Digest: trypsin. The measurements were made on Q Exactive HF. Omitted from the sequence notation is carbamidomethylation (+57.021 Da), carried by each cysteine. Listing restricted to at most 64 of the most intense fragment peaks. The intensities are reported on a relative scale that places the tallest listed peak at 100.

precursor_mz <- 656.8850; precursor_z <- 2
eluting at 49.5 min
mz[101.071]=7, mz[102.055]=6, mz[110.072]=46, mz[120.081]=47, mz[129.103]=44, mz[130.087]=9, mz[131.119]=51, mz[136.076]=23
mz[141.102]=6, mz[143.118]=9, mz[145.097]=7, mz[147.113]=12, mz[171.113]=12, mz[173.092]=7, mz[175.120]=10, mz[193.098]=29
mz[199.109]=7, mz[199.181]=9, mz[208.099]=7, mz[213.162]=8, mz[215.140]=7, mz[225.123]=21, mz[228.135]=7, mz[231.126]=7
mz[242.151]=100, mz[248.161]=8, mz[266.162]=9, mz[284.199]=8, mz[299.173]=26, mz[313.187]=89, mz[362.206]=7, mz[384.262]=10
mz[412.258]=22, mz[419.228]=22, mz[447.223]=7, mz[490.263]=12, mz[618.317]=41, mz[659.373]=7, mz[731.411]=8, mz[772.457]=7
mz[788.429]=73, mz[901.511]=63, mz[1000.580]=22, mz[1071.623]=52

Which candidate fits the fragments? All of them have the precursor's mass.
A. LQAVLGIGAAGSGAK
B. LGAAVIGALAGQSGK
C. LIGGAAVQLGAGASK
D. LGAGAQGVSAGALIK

A - LQAVLGIGAAGSGAK.

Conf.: confident, 99%
Interpreted peaks:
101.071 → imm Q
129.103 → y1-H2O
130.087 → y1-NH3
143.118 → AV-CO internal
147.113 → y1
171.113 → AV internal
213.162 → VL internal
225.123 → b2-NH3
228.135 → GIG internal
242.151 → b2
284.199 → AVL internal
299.173 → QAV internal
313.187 → b3
362.206 → y4
384.262 → a4
412.258 → b4
419.228 → y5
490.263 → y6
618.317 → y8
731.411 → y9
788.429 → y10
901.511 → y11
1000.580 → y12
1071.623 → y13